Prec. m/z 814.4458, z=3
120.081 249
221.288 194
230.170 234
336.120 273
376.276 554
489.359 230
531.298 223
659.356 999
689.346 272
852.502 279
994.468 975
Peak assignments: {"b4": 659.356, "b7": 994.468, "y1": 376.276, "y5": 852.502, "internal-YGD": 336.120, "imm F": 120.081, "cleaved tag": 230.170, "y2": 489.359, "b3": 531.298}
Plausible peptides:
- [+229.1629]-DSVQYGDVVNAVITDFIK[+229.1629] | 90%
Chemical formula: C105[13C]8H179N23[15N]2O34; Precursor mass error: -4.1 ppm; Intensity explained: 90%; Backbone bonds with an ion: 6 of 17; Precursor neutral mass: 2440.316 Da

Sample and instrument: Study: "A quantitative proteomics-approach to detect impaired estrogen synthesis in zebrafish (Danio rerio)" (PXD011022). The sample comes from Danio rerio. Conditions of this sample: material: liver; time: 21 days exposure. enzyme=trypsin. Instrument: Q Exactive.